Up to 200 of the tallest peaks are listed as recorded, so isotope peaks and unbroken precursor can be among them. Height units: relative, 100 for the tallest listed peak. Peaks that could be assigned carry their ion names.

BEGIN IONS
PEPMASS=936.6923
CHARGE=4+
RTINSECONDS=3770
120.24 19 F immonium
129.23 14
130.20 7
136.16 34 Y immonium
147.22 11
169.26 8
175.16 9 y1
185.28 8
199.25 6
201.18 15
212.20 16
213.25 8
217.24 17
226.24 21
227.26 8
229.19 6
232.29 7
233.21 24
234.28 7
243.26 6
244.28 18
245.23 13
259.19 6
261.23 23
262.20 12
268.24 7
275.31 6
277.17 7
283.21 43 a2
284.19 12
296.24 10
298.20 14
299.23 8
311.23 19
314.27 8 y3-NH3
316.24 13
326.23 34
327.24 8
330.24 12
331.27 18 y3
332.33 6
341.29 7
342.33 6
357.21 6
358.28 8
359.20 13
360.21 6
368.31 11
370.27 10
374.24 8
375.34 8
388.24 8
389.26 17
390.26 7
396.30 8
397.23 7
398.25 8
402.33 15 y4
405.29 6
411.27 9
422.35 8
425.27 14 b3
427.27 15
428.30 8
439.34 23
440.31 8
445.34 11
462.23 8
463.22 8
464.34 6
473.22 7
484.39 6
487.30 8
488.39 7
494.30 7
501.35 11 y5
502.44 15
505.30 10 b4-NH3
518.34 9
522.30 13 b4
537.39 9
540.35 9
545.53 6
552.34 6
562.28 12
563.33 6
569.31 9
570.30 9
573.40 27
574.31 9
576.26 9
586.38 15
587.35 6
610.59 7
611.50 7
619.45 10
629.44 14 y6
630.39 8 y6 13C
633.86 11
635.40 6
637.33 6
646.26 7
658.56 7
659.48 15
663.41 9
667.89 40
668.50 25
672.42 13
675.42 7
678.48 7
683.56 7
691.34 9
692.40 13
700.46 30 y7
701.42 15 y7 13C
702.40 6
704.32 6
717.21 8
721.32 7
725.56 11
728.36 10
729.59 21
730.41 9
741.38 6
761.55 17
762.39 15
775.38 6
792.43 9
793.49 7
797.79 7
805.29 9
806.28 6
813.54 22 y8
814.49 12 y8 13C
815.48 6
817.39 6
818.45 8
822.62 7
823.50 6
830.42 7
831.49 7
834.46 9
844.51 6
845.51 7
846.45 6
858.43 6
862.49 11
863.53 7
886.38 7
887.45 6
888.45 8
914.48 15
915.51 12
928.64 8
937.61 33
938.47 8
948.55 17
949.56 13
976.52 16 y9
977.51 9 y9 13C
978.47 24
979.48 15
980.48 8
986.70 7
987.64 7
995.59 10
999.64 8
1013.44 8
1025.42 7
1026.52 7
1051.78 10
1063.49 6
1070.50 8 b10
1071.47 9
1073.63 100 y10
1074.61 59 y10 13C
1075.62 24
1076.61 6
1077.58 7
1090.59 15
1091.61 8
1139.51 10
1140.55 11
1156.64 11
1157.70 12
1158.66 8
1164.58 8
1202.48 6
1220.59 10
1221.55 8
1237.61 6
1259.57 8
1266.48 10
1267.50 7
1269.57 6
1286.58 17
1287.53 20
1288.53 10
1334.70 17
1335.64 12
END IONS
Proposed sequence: YFNPVGAHPSGDM[Oxidation]GEDPQGIPNNLM[Oxidation]PYIAQVAVGR
Match probability: 90%
PTMs: oxidation on M13 and oxidation on M25
Molecular formula: C164H247N45O52S2
Calculated mass: 3742.7508 Da
Error: -2.9 ppm
Cleavages seen: 12 of 34
From protein: UDP-glucose 4-epimerase (galE, P09147)
Protein's organism: Escherichia coli
Stretches of unproven order: Y1-N3, V5-S10, G11-M25, V33-G34

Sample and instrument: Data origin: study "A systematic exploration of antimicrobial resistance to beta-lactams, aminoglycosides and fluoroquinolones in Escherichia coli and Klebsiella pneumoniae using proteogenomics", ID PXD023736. The sample originates from Escherichia coli. Sample conditions: material: cell pellet; medium: Mueller-Hinton II broth; time: overnight culture. Proteins were digested with trypsin. Note that the data were acquired on Orbitrap Fusion Lumos with HCD fragmentation. Low-resolution MS/MS; allow 0.5 m/z on fragment masses.